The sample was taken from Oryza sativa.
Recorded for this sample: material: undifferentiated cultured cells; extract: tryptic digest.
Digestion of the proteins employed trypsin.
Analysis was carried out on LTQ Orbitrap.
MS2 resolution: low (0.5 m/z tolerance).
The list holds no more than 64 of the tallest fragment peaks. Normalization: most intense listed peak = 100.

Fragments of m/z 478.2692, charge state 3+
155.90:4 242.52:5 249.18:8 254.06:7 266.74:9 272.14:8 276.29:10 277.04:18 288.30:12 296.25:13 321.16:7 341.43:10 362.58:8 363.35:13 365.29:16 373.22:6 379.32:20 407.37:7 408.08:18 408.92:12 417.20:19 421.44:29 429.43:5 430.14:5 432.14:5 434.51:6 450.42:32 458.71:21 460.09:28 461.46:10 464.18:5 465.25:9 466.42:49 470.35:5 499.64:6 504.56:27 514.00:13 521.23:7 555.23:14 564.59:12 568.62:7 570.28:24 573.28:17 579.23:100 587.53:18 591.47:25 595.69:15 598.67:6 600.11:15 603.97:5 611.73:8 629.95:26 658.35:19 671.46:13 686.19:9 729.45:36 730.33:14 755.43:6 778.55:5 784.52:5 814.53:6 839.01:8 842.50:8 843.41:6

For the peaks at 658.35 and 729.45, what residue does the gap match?
The distance between the peaks is 71.10, which fits the residue mass of alanine (A), 71.04.

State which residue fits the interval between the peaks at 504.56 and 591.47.
The observed gap, 86.91, agrees with the residue mass of serine (S), 87.03.

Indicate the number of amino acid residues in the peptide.
Length: 13 residues.

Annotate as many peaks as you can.
y2 +LR (288.30) | y3 +E (417.20) | y4 +S (504.56) | y5 +S (591.47) | y5^2+ (296.25) | b5 (587.53) | b6 +A (658.35) | b7 +A (729.45) | b7^2+ (365.29) | b8 +L (842.50) | b9^2+ +S (465.25) | b11-H2O^2+ (564.59) | a3 (341.43) | b11^2+ or y5-H2O (573.28) | b12^2+ or y12-H2O^2+ (629.95) | b7 M+1 (730.33)

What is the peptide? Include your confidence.
1) RVLMSAALSSELR (near certain, 99%)

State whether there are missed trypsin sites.
After R1; 1 in total.

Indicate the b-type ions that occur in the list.
b5, b6, b7, b8 and b9.

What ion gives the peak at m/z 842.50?
m/z 842.50 = b8; the first 8 residues (RVLMSAAL), charge 1+.